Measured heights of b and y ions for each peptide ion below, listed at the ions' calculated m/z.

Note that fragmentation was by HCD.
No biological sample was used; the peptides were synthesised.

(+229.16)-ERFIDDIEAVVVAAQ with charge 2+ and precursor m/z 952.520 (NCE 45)
147.08 27 y1
218.11 11 y2
359.21 6 b1
515.31 6 b2
559.81 17 b7^2
624.33 100 b8^2
659.85 44 b9^2
662.38 1 b3
709.38 4 b10^2
775.47 3 b4
890.49 21 b5
1005.52 30 b6
1118.60 4 b7
1247.65 19 b8
1318.68 10 b9
1389.73 6 y13
1417.75 1 b10

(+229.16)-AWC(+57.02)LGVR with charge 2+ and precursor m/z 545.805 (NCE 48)
175.12 100 y1
274.19 6 y2
301.21 74 b1
331.21 13 y3
444.29 12 y4
487.29 32 b2
604.32 7 y5
647.32 39 b3
760.40 8 b4
790.40 6 y6
817.42 9 b5

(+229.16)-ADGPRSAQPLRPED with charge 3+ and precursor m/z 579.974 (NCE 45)
134.04 3 y1
263.09 5 y2
301.21 21 b1
360.14 31 y3
363.71 12 b5^2
407.22 5 b6^2
416.23 100 b2
442.74 19 b7^2
473.26 47 b3
506.77 56 b8^2
516.24 7 y4
555.30 11 b9^2
570.31 6 b4
611.84 12 b10^2
629.33 7 y5
633.33 3 y11^2
661.84 39 y12^2
726.38 45 y6
854.44 4 y7
925.47 7 y8
1012.51 19 y9

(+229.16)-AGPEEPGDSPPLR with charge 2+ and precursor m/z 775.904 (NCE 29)
175.12 6 y1
301.21 12 b1
358.23 7 b2
482.31 9 y4
569.34 100 y5
584.32 10 b4
713.37 26 b5
838.44 22 y8
967.48 7 y9
982.47 78 b8
1069.50 12 b9
1193.58 5 y11
1250.60 10 y12
1376.69 4 b12